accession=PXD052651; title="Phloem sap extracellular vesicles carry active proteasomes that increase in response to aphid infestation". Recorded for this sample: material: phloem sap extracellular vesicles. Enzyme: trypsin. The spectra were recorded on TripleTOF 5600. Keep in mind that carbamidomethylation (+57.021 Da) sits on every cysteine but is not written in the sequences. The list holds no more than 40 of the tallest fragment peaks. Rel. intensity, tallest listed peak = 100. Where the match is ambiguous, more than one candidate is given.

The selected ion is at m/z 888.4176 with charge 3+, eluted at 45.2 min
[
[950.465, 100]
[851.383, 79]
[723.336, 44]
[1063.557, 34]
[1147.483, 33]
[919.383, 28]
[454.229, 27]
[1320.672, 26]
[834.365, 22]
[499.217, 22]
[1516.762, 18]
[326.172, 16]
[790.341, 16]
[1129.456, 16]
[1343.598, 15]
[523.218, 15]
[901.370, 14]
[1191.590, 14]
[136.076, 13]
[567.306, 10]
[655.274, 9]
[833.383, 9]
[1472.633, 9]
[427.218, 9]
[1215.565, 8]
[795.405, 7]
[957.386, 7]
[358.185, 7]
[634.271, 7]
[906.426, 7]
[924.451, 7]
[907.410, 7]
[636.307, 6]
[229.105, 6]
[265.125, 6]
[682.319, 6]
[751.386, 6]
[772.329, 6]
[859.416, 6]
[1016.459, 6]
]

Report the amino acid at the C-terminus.
Lysine [K].

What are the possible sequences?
{"YTYAYQEPMPVEQLVQSLCDTK": "99%"}

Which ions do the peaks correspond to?
imm. Y	136.076
int. PVE	326.172
int. PVEQ	454.229
b4+	499.217
y4+	523.218
y5+	636.307
int. PMPVEQ	682.319
y6+	723.336
b6-H2O+	772.329
b6+	790.341
y7-H2O+	833.383
y7-NH3+	834.365
y7+	851.383
b7-H2O+	901.370
b7+	919.383
y8+	950.465
y9+	1063.557
b9-H2O+	1129.456
b9+	1147.483
y10+	1191.590
y11+	1320.672
b11+	1343.598
b12+	1472.633
y13+	1516.762

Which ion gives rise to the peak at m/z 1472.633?
m/z 1472.633 is identified as b12+, representing the first 12 residues (YTYAYQEPMPVE), charge 1+.